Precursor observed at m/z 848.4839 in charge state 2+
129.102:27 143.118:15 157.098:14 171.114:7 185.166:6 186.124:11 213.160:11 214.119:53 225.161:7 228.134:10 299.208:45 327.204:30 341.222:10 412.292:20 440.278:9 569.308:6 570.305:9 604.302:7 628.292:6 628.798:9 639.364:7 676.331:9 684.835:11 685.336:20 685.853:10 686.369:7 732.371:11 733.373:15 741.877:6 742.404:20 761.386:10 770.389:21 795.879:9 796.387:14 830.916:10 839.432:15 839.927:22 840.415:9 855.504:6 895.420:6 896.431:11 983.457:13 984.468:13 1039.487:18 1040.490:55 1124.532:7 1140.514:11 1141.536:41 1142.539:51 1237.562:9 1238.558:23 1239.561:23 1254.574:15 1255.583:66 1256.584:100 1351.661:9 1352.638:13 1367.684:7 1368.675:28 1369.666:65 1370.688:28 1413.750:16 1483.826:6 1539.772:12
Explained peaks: 855.50 y7, 1483.83 y13, 742.40 y13 2+, 213.16 b2, 185.17 a2
Ranking:
#1 IVIGTDNKEVIEPIR | 60%

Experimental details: Proteins were cut into peptides with trypsin. Note that the data were acquired on LTQ Orbitrap Elite with HCD fragmentation.